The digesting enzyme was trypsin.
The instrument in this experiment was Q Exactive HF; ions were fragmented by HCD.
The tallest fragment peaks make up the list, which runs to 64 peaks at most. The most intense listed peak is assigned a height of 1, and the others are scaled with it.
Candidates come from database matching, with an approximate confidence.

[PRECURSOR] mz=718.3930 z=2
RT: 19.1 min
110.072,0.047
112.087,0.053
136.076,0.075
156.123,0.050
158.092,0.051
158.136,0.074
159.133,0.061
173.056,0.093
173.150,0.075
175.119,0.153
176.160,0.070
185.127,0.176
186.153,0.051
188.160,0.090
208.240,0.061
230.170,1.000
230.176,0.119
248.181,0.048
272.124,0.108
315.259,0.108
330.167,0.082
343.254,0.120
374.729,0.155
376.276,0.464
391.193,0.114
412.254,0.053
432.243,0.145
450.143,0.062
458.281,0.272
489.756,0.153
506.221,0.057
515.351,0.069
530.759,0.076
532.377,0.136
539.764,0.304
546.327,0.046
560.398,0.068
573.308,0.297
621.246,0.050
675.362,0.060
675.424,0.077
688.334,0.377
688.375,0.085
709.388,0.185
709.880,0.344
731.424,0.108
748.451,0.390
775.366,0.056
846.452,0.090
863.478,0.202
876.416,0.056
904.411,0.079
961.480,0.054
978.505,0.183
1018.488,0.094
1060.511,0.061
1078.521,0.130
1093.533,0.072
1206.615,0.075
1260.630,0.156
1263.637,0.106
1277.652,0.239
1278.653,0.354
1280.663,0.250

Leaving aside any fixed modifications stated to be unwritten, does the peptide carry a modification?
Yes, it has a TMT 6/10/11-plex tag on the N-terminus and a TMT 6/10/11-plex tag on K8.

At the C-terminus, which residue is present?
Lysine (K).

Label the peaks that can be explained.
376.28 [y1], 532.38 [y2], 748.45 [y4], 374.73 [y4^2], 863.48 [y5], 432.24 [y5^2], 978.51 [y6], 489.76 [y6^2], 1093.53 [y7], 343.25 [b1], 458.28 [b2], 573.31 [b3], 688.33 [b4], 775.37 [b5], 904.41 [b6], 1060.51 [b7], 530.76 [b7^2], 515.35 [y2-NH3], 731.42 [y4-NH3], 846.45 [y5-NH3], 961.48 [y6-NH3], 315.26 [a1], 876.42 [a6], 709.39 [parent-H2O^2], 709.88 [parent-NH3^2], 112.09 [imm(R-NH3)], 230.17 [tag ion]

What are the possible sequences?
(+229.16)-LDDDSERK(+229.16)
Est. probability: 0.99

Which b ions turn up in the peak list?
b1, b2, b3, b4, b5, b6 and b7.